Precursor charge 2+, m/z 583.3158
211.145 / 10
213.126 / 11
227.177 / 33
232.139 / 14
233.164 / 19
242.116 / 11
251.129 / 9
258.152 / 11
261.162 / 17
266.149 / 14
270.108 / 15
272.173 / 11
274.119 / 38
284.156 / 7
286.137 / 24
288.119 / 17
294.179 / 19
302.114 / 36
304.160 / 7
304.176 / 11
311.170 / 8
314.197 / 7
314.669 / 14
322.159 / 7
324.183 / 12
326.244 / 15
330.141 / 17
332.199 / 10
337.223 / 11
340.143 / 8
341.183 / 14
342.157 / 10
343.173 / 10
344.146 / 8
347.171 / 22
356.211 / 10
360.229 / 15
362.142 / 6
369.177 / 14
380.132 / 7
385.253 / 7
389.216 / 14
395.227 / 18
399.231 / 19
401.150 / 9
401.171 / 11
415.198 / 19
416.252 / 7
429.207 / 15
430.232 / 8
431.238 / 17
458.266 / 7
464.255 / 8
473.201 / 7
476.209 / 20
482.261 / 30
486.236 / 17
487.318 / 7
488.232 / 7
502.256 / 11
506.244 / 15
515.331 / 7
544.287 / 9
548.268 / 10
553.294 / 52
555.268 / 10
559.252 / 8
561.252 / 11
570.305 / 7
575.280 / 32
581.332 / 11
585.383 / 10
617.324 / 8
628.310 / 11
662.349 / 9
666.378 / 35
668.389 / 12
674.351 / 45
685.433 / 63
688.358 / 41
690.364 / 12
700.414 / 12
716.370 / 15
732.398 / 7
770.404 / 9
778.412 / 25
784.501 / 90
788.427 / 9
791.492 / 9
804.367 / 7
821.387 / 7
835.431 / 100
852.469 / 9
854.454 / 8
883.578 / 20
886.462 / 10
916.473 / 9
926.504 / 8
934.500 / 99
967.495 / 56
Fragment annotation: {"y2 +FK": 294.18, "y3 +T": 395.23, "y4 +S": 482.26, "y5 +A": 553.29, "y6 +L": 666.38, "y7 +W": 852.47, "y8 +D": 967.50, "y4-H2O": 464.26, "y7-NH3": 835.43}
Ranked matches:
#1 VVDWLASTFK: near certain, 99%
Calculated mass: 1164.6179 Da
Precursor mass error: -0.7 ppm
Backbone bonds with an ion: 7 of 9
Residues whose order the peaks leave open: F9-K10

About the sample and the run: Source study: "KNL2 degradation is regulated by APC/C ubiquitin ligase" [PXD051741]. Species: Arabidopsis thaliana. For digestion, trypsin was used. Which instrument? maXis.